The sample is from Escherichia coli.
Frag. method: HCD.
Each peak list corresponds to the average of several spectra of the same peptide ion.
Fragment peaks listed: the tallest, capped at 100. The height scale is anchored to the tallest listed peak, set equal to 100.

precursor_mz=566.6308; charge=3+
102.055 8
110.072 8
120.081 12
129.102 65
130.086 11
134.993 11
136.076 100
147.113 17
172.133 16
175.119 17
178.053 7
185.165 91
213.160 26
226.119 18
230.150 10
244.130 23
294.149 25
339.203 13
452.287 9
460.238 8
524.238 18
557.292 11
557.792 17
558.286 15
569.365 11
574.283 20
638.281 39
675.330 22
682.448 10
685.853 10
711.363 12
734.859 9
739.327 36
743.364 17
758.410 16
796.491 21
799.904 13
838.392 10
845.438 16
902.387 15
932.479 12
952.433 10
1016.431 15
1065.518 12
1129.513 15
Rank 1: VLDKILNYTNTEM(ox)K
ID confidence: 99%
Mods: oxidation on M13 | Calculated monoisotopic mass: 1696.8706 Da | Explained intensity: 78% | Bond coverage: 11 of 13 | Protein: Uncharacterized lipoprotein YdcL (ydcL, P64451) | Order not shown by the fragments: K4-I5, T11-E12
Annotated peaks: 102.055 [E immonium], 129.102 [y(1)-H2O], 130.086 [y(1)-NH3], 136.076 [Y immonium], 147.113 [y(1)], 185.165 [a(2)], 213.160 [b(2)], 230.150 [y(2)-CH4SO], 244.130 [int DK], 294.149 [y(2)], 460.238 [y(4)-CH4SO], 524.238 [y(4)], 569.365 [b(5)], 574.283 [y(5)-CH4SO], 638.281 [y(5)], 675.330 [y(6)-CH4SO], 682.448 [b(6)], 685.853 [y(11)²⁺], 711.363 [y(12)-CH4SO²⁺], 734.859 [y(12)-NH3²⁺], 739.327 [y(6)], 743.364 [y(12)²⁺], 796.491 [b(7)], 799.904 [y(13)²⁺], 838.392 [y(7)-CH4SO], 902.387 [y(7)], 952.433 [y(8)-CH4SO], 1016.431 [y(8)], 1065.518 [y(9)-CH4SO], 1129.513 [y(9)]